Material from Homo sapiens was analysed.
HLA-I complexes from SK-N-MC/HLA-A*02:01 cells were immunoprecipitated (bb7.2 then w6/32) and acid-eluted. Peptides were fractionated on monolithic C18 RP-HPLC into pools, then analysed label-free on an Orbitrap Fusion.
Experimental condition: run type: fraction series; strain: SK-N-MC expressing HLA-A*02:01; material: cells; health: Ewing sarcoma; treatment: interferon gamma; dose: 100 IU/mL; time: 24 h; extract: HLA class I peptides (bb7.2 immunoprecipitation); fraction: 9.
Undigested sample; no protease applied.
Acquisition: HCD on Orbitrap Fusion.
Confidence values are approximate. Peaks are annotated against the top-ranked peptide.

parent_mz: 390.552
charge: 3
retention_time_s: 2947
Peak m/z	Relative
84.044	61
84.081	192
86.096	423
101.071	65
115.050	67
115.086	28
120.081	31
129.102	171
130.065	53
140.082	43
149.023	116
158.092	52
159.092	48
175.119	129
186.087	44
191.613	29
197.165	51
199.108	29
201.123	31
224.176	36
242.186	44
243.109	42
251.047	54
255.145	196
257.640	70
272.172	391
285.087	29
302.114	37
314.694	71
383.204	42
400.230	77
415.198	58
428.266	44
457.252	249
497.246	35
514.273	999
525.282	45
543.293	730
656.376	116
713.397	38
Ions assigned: y(5) 514.273 | b(4) 543.293 | immonium L/I 86.096 | y(2) 272.172 | y(4) 457.252 | y(2)-NH3 255.145 | immonium K-NH3 84.081 | y(1) 175.119 | b(5) 656.376 | y(3) 400.230 | y(5)^2 257.640 | int. GG 115.050 | immonium Q 101.071 | immonium Q-NH3 84.044 | int. LWD 415.198 | y(1)-NH3 158.092 | immonium W 159.092 | b(4)-H2O 525.282 | b(2) 242.186 | b(3) 428.266 | int. GQ 186.087 | int. GGQ 243.109 | y(3)-NH3 383.204 | b(6) 713.397 | int. WD 302.114 | b(2)-H2O 224.176 | y(5)-NH3 497.246
Best match: KLWDIGGQPR (0.50); alternatively KIWDIGGQPR (0.50)
The sequence fits with Ile and with Leu.
Neutral mass: 1168.634 Da